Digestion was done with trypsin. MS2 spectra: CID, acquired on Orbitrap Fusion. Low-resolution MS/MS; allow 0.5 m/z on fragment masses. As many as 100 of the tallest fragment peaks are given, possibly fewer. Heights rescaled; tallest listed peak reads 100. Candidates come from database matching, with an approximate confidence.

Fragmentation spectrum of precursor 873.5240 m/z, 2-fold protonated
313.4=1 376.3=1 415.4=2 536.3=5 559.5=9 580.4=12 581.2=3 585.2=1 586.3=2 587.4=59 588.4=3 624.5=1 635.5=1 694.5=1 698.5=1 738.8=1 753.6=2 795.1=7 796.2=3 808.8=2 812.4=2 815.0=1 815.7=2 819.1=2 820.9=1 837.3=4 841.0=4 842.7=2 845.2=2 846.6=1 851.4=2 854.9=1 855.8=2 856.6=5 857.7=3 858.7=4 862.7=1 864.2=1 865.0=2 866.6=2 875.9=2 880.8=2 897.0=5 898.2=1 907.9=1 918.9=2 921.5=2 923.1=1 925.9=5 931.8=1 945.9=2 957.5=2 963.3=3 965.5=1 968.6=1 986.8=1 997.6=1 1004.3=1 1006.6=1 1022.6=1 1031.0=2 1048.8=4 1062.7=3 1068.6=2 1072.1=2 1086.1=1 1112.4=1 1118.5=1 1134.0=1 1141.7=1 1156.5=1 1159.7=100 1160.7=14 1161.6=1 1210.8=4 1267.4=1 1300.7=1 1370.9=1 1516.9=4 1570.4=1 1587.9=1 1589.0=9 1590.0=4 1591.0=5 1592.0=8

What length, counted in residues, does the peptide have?
9 residues.

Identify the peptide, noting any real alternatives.
[+229.1629]-K[+229.1629]PPVC[+57.0215]AVC[+57.0215]K[+229.1629] [98%]

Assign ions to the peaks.
* 536.3 = y2
* 559.5 = a1
* 580.4 = y8^2
* 587.4 = b1
* 588.4 = b1 M+1
* 1062.7 = y7
* 1159.7 = y8
* 1160.7 = y8 M+1
* 1210.8 = b7

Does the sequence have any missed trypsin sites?
Missed sites: 0.

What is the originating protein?
Tensin-2 (TNS2, Q63HR2), residues 42 to 50.

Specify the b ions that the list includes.
b1 and b7.